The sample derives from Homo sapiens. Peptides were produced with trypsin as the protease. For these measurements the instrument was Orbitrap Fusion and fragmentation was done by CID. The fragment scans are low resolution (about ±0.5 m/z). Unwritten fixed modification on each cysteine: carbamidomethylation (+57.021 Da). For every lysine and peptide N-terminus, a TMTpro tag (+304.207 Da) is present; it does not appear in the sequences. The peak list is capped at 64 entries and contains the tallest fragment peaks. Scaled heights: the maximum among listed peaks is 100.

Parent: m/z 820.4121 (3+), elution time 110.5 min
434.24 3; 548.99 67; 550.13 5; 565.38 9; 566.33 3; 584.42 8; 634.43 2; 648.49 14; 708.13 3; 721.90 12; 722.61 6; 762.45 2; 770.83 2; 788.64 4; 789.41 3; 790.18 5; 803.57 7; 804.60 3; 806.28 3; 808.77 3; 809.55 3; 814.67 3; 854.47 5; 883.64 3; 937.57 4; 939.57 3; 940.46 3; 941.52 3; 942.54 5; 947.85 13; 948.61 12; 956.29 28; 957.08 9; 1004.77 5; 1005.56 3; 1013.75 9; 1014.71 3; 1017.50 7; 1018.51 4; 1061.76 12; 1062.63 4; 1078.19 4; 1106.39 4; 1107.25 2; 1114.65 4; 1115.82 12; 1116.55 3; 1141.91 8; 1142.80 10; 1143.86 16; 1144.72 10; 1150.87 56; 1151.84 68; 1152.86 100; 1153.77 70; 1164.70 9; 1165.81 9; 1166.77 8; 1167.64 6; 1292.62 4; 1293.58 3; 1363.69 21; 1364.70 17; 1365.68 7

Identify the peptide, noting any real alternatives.
EDKDAQFYCELNYR (prob. 99%)

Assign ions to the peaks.
548.99 b4(2+), 565.38 y4, 566.33 y4 M+1, 584.42 b5(2+), 648.49 b6(2+), 721.90 b7(2+), 803.57 b8(2+), 854.47 y6, 883.64 b9(2+), 947.85 b10(2+) or y12-NH3(2+), 956.29 y12(2+), 1013.75 y13(2+), 1017.50 y7, 1018.51 y7 M+1, 1061.76 b12(2+), 1164.70 y8, 1292.62 y9, 1293.58 y9 M+1, 1363.69 y10, 1364.70 y10 M+1

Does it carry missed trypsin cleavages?
Missed after K3; count 1.

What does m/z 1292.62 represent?
The ion at m/z 1292.62 is y9, corresponding to the last 9 residues (QFYCELNYR), charge 1+.

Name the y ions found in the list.
y4, y6, y7, y8, y9, y10, y12 and y13.